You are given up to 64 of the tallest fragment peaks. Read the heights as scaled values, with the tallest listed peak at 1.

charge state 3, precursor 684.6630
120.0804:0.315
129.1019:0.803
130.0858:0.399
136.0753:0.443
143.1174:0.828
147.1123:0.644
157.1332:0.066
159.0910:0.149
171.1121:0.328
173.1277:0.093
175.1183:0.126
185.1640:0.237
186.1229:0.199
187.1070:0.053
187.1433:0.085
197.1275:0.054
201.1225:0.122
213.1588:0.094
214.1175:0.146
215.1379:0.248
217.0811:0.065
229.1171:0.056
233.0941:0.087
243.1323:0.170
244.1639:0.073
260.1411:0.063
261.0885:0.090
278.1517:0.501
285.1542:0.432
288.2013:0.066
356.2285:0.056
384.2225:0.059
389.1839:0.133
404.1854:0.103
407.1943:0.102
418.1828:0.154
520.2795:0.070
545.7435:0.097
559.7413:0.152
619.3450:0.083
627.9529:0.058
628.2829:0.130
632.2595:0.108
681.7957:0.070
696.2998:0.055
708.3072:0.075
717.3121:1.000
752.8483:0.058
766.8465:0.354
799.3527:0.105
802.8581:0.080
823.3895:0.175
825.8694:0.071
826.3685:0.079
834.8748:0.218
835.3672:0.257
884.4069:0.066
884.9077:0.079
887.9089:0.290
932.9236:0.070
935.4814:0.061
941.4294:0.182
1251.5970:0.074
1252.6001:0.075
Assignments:
147.1123  y1
278.1517  y2
407.1943  y3
520.2795  y4
619.3450  y5
799.3527  y15++
834.8748  y16++
884.4069  y17++
941.4294  y18++
627.9529  y18+++
171.1121  b2
285.1542  b3
384.2225  b4
835.3672  b9
129.1019  y1-H2O
130.0858  y1-NH3
260.1411  y2-H2O
389.1839  y3-H2O
825.8694  y16-H2O++
826.3685  y16-NH3++
932.9236  y18-NH3++
143.1174  a2
356.2285  a4
214.1175  internal-GVG
884.9077  y17++ isotope
Peptide call: AVNVAGVGEPGEVTDVIEMK and a potassium ion in place of a proton (+37.956 Da), position not fixed by the fragments
How sure: high, 90%
Protein match: Titin (Ttn, A2ASS6) | Protein positions: 18286-18305 | Species: Mus musculus | Neutral mass: 2050.967 Da

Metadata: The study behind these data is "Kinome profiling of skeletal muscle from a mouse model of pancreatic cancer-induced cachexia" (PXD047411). The sample analysed here came from Mus musculus. Experimental condition: strain: C57BL/6J; material: quadriceps muscle; extract: multiplexed kinase inhibitor bead enrichment. Digestion: trypsin. The measurements used Q Exactive HF as the mass spectrometer and HCD for fragmentation.